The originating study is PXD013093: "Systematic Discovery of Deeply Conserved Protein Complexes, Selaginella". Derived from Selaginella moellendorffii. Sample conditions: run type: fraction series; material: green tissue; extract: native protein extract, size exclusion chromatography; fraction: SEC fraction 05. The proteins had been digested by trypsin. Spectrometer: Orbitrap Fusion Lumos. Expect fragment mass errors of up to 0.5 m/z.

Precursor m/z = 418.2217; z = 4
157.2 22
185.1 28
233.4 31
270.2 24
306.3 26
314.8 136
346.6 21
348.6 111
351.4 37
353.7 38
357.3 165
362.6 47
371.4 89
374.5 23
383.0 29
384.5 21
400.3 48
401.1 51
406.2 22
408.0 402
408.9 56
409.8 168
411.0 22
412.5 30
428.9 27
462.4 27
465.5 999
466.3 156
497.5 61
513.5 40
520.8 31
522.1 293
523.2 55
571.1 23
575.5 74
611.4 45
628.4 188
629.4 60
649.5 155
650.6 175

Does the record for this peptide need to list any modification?
No, there is none to report.

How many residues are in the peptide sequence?
13 residues.

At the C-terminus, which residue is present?
Arginine, symbol R.

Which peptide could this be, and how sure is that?
1) LRENDLDIHELFR | 98%

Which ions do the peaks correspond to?
b(2) 270.2
b(5)²⁺ 314.8
y(8)³⁺ 348.6
b(6)²⁺ or a(3) 371.4
y(6)²⁺ 408.0
b(7)²⁺ 428.9
y(7)²⁺ 465.5
y(8)²⁺ 522.1
b(5) 628.4
b(5) 13C 629.4

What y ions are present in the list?
y6, y7 and y8.

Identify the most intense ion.
mz=465.5; ion=y(7)²⁺; description=the last 7 residues (DIHELFR), charge 2+

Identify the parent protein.
MPN domain-containing protein (SELMODRAFT_174670, D8RVI1), residues 109 to 121.

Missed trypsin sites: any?
n = 1; after R2.